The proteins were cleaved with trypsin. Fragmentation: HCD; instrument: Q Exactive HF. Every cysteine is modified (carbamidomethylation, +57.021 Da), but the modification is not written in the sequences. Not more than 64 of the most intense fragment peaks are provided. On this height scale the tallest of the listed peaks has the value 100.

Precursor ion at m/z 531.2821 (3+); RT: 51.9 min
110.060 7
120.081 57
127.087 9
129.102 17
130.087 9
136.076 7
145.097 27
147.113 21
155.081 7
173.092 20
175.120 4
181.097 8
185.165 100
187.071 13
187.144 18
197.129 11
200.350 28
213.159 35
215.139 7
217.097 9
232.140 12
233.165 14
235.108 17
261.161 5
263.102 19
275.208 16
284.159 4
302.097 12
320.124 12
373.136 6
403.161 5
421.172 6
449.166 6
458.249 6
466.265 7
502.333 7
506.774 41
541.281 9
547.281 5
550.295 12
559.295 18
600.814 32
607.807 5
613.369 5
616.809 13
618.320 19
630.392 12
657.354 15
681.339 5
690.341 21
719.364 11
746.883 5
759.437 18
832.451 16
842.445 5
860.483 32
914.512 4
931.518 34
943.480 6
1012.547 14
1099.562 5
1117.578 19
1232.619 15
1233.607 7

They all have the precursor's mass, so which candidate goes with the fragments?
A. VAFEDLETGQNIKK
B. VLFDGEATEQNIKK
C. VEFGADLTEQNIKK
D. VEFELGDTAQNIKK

(B)
b and y ions matched to peaks: 5 for A, 15 for B, 7 for C and 6 for D.

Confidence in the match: 0.99
Matched peaks: 185.165 [a2], 120.081 [imm(F)], 213.159 [b2], 931.518 [y8], 860.483 [y7], 145.097 [int(AT-CO)], 690.341 [y12(2+)], 147.113 [y1], 173.092 [int(AT)], 263.102 [int(FD)], 1117.578 [y10], 559.295 [y10(2+)], 759.437 [y6], 129.102 [y1-H2O], 235.108 [int(FD-CO)], 275.208 [y2], 1232.619 [y11], 233.165 [int(LF-CO)], 616.809 [y11(2+)], 187.071 [int(GE)], 550.295 [y10-H2O(2+)], 302.097 [int(DGE)], 320.124 [int(FDG)], 630.392 [y5], 130.087 [y1-NH3], 502.333 [y4], 466.265 [y8(2+)], 155.081 [int(AT-H2O)], 373.136 [int(DGEA)], 449.166 [int(FDGE)], 613.369 [y5-NH3], 607.807 [y11-H2O(2+)], 746.883 [y13(2+)], 681.339 [y12-H2O(2+)], 1099.562 [y10-H2O], 261.161 [int(LF)]